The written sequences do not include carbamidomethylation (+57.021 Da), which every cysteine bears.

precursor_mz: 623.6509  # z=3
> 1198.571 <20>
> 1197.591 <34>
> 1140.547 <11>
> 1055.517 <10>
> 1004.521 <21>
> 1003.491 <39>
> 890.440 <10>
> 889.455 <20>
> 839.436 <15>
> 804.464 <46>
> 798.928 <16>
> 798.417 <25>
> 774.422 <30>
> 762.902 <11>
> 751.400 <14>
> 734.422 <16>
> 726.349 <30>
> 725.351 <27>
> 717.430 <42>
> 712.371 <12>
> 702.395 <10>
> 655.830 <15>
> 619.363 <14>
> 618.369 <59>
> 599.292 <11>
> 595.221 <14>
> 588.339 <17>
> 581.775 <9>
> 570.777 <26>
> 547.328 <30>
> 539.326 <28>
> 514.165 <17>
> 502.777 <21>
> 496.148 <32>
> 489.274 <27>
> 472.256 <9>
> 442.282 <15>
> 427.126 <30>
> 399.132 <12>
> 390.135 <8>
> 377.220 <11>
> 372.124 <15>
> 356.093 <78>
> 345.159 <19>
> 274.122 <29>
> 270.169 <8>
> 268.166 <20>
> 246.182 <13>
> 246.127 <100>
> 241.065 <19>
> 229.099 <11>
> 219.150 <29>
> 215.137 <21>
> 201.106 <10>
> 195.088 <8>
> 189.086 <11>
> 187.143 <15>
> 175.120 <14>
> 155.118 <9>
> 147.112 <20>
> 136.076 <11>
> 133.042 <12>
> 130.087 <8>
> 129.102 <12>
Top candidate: CLATLLGHNDWVSQVR (99%)
PTMs: only the fixed ones | Theoretical neutral mass: 1867.9363 Da | Error: -2.9 ppm | Share of listed intensity explained: 36% | Measured neutral mass: 1867.931 Da | Termini: one end was not made by the enzyme | Stretches of unproven order: C1-L2, S13-V15
Annotated peaks: 175.12 = y_1 +R, 489.27 = y_4 +SQV, 588.34 = y_5 +V, 774.42 = y_6 +W, 889.46 = y_7 +D, 1003.49 = y_8 +N, 1140.55 = y_9 +H, 570.78 = y_9^2, 1197.59 = y_10 +G, 599.29 = y_10^2, 655.83 = y_11^2 +L, 712.37 = y_12^2 +L, 762.90 = y_13^2 +T, 798.42 = y_14^2 +A, 274.12 = b_2 +CL, 345.16 = b_3 +A, 472.26 = y_4-NH3, 725.35 = b_13-H2O^2, 133.04 = a_1, 246.13 = a_2

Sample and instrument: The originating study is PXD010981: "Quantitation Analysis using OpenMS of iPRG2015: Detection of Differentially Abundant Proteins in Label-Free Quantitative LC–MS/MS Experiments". Derived from Saccharomyces cerevisiae. Benchmark study testing how statistical analysis affects the detection of differentially abundant proteins in label-free LC-MS/MS. Four samples with a constant yeast tryptic digest background were spiked with six proteins at different known amounts, and each sample was analysed in three acquisitions. This project holds the OpenMS analysis exported to mzTab. Sample conditions: strain: S288c (ATCC 204508); material: tryptic digest of whole cells with spiked-in protein digests; spike-in mixture: sample 1. Proteins were cut into peptides with trypsin. Fragmentation: HCD; instrument: Q Exactive.